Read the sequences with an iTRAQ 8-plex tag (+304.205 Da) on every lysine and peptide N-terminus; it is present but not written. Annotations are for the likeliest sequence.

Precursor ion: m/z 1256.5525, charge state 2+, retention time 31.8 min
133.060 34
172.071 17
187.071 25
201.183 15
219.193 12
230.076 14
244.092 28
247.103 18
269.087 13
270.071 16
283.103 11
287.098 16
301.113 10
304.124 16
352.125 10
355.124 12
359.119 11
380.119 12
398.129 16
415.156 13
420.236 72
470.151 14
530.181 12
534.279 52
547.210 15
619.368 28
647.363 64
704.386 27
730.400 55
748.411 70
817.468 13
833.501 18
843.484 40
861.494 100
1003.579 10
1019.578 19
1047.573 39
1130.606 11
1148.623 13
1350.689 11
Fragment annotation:
- b5, 861.494
- b1, 420.236
- b4, 748.411
- b3, 647.363
- b4-H2O, 730.400
- b2, 534.279
- b5-H2O, 843.484
- b6, 1047.573
- y1, 133.060
- a3, 619.368
- internal-DQ, 244.092
- internal-EG, 187.071
- a6, 1019.578
- a5, 833.501
- y2, 247.103
- internal-GN, 172.071
- y3-NH3, 287.098
- y3, 304.124
- y6, 547.210
- y2-NH3, 230.076
- b7, 1148.623
- y4-H2O, 415.156
- y6-NH3, 530.181
- b9, 1350.689
- b7-H2O, 1130.606
- internal-QDD, 359.119
- internal-EGN-H2O, 283.103
- internal-EGN, 301.113
Peptide candidates:
#1 DNLTLWTSDQQDDEGGEGNN (prob. 99%)
Modified residues: only the fixed ones
Formula: C95[13C]7H154N29[15N]O44
Monoisotopic mass: 2511.0940 Da
Mass error: -1.4 ppm
Explained intensity: 83%
Backbone bonds with an ion: 12 of 19
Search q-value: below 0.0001
Neutral mass: 2511.090 Da
Residues the ladder does not order: S8-D9, Q10-E14, G15-E17

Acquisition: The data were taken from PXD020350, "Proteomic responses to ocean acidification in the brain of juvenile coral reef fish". The sample was sourced from Acanthochromis polyacanthus. Digest: trypsin. Instrument for these spectra: Q Exactive HF.